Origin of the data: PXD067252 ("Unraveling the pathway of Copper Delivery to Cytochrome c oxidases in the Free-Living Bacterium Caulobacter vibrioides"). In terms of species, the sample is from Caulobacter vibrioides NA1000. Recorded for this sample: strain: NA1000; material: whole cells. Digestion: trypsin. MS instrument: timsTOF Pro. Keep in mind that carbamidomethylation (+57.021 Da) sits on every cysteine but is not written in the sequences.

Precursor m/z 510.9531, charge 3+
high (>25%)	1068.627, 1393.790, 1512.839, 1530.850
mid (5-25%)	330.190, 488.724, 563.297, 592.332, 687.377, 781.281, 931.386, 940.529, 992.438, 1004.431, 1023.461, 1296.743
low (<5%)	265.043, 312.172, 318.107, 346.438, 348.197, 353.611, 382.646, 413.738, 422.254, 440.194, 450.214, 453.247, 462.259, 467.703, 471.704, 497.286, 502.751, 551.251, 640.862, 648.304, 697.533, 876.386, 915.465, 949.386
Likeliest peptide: HPLDKPRPTGVTGR, good, 90%
Modified residues: none; Calculated monoisotopic mass: 1529.8427 Da; Precursor mass error: -3.4 ppm; Explained intensity: 60%; Cleavages seen: 6 of 13; Source protein: DNA topoisomerase 4 subunit A (parC, O54478); Position in protein: 492-505; Measured neutral mass: 1529.837 Da; Order taken from the database: P6-R7, P8-R14
Ions assigned:
ion	m/z
b3-H2O	330.190
b3	348.197
b7-H2O^2	413.738
b8-H2O^2	462.259
int DKPR	497.286
y11^2	592.332
y7	687.377
y9	940.529
y10	1068.627
y12	1296.743
y13	1393.790
p	1530.850